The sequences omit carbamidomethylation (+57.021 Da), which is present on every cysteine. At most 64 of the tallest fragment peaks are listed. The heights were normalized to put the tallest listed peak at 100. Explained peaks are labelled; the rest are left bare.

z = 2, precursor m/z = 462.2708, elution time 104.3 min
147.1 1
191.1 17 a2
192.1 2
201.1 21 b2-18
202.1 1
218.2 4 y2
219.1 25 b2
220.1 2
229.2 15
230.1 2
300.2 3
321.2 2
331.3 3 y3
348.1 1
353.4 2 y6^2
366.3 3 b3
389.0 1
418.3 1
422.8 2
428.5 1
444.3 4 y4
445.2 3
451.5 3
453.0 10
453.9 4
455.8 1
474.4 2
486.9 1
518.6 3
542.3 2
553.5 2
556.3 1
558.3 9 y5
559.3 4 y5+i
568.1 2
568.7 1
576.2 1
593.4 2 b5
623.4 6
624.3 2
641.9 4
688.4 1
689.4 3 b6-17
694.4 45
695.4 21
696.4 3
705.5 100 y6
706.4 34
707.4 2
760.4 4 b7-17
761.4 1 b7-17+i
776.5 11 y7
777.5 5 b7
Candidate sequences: {"FAFNLLAK": "99%"}
Mods: none
Monoisotopic mass: 922.5276 Da
Mass error: -0.6 ppm
Intensity explained: 54%
Backbone bonds with an ion: 7 of 7
Measured neutral mass: 922.527 Da
Order not fixed by the main ion series: none

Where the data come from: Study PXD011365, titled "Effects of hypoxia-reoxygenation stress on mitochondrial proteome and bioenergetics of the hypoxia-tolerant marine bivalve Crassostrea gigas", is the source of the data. The sample comes from Magallana gigas. Experimental condition: material: gill mitochondria; extract: phosphoprotein-enriched mitochondrial proteins. For digestion, trypsin was used. The spectra were recorded with CID fragmentation. Expect fragment mass errors of up to 0.5 m/z.